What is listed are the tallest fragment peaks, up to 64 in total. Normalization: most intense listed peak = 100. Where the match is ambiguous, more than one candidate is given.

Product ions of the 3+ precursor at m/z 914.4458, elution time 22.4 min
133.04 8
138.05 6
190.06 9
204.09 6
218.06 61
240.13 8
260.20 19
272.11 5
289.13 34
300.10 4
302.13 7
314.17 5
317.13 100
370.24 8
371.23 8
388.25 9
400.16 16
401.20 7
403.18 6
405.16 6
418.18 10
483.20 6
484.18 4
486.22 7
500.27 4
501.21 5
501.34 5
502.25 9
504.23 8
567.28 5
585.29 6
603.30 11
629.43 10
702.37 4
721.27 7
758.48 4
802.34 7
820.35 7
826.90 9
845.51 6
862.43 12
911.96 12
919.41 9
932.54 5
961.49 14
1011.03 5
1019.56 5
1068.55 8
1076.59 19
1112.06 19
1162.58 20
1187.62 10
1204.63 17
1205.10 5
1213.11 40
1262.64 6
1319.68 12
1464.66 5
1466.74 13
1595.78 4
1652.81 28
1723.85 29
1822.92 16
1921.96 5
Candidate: C[Carbamidomethyl]GVTTSDVVVAGEFDQGSSSEKIQKL
How sure: near certain, 99%
Runners-up: none in contention
Molecular formula: C115H189N31O44S | Calculated mass: 2740.3225 Da | Share of listed intensity explained: 86% | Bonds covered: 23 of 25 | Protein match: Chymotrypsinogen A (P00766) | Organism: Bos taurus | Measured neutral mass: 2740.316 Da | Peptide ends: one end was not made by the enzyme | Residues the ladder does not order: C1-G2, K25-L26
Ion assignments:
| m/z | ion |
|---|---|
| 317.13 | b3 |
| 218.06 | b2 |
| 1213.11 | y23(2+) |
| 289.13 | a3 |
| 1723.85 | y16 |
| 1652.81 | y15 |
| 1162.58 | y22(2+) |
| 1076.59 | y10 |
| 260.20 | y2 |
| 1112.06 | y21(2+) |
| 1204.63 | y11 |
| 400.16 | b4-H2O |
| 1822.92 | y17 |
| 961.49 | y18(2+) |
| 1466.74 | y13 |
| 911.96 | y17(2+) |
| 862.43 | y16(2+) |
| 1319.68 | y12 |
| 629.43 | y5 |
| 418.18 | b4 |
| 1187.62 | y11-NH3 |
| 190.06 | a2 |
| 826.90 | y15(2+) |
| 919.41 | b9 |
| 388.25 | y3 |
| 133.04 | a1 |
| 1068.55 | y20(2+) |
| 371.23 | y3-NH3 |
| 370.24 | y3-H2O |
| 820.35 | b8 |
| 802.34 | b8-H2O |
| 721.27 | b7 |
| 401.20 | internal SDVV |
| 302.13 | internal SDV |
| 1262.64 | y24(2+) |
| 403.18 | internal TSDV |
| 845.51 | y7 |
| 1011.03 | y19(2+) |
| 314.17 | internal DVV |
| 932.54 | y8 |
| 501.21 | b5-H2O |
| 501.34 | y4 |
| 1921.96 | y18 |
| 1019.56 | y9 |
| 1595.78 | y14 |
| 758.48 | y6 |

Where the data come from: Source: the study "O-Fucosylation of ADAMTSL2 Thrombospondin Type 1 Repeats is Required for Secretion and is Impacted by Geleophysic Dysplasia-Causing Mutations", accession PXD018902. Derived from Mus musculus. The sample: strain: HEK293T (expression host); material: purified recombinant ADAMTSL2-Myc-6xHis protein. The proteins underwent chymotrypsin digestion. The instrument was Q Exactive, and the fragmentation method was HCD.